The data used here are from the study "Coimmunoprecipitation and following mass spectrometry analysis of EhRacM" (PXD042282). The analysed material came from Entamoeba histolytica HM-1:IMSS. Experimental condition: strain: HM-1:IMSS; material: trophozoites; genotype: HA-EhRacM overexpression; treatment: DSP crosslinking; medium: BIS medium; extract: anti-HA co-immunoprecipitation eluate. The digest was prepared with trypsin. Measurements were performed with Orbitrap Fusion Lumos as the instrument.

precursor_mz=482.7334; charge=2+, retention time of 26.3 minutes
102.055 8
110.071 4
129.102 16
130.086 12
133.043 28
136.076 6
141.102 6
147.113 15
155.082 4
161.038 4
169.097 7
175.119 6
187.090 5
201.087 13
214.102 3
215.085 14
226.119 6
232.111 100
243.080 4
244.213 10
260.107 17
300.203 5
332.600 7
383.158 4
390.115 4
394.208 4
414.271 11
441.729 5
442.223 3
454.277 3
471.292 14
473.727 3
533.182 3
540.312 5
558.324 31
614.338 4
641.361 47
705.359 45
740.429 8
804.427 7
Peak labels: {"129.102": "y1-18", "130.086": "y1-17", "133.043": "a1", "147.113": "y1", "155.082": "int GP", "232.111": "a2", "260.107": "b2", "394.208": "y8-17^2", "414.271": "y4", "471.292": "y5", "473.727": "precursor-18^2", "533.182": "b5-18", "540.312": "y6-18", "558.324": "y6", "641.361": "y7-64", "705.359": "y7", "740.429": "y8-64", "804.427": "y8"}
Call: C[Carbamidomethyl]VM[Oxidation]SGPGLK
Confidence: confident, 99%
Other possibilities: none found
Modified residues: carbamidomethylation on C1 and oxidation on M3
Elemental formula: C39H69N11O13S2
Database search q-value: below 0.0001
Observed mass: 963.452 Da